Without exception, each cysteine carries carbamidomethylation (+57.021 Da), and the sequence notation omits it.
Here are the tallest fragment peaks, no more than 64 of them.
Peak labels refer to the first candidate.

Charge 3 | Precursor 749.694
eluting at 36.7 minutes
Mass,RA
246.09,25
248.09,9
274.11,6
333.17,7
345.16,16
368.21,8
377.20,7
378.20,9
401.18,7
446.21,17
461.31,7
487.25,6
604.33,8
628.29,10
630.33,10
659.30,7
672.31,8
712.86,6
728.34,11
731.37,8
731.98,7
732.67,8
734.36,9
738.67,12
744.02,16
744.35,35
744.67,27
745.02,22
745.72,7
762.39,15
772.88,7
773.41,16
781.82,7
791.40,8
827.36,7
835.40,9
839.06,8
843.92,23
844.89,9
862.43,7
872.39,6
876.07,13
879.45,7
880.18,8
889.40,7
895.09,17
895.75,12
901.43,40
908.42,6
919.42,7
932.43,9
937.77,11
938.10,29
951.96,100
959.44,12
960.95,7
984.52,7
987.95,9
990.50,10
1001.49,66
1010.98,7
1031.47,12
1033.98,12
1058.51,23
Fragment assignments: 377.20 = y3+ +TEK, 773.41 = y7+, 630.33 = y11++, 762.39 = y13++ +TY, 843.92 = y14++ +Y, 901.43 = y15++ +D, 951.96 = y16++ +T, 1001.49 = y17++ +V, 1058.51 = y18++ +N, 246.09 = b2+ +MN, 345.16 = b3+ +V, 446.21 = b4+ +T, 378.20 = y7-H2O++, 835.40 = y14-NH3++, 744.02 = precursor-NH3+++
Peptide call: MNVTDYTYLMNKPDAITEK (prob. 0.99)
Mods: none; Elemental formula: C98H155N23O33S2; Calculated monoisotopic mass: 2246.0599 Da; Cleavages seen: 9 of 18; Neutral mass: 2246.060 Da; Order not shown by the fragments: T7-Y8, L9-K12, P13-I16, T17-K19

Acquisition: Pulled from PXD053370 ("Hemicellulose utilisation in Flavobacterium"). The sample was obtained from Flavobacterium sp. F52. The protease here was trypsin. Instrument | Orbitrap Fusion.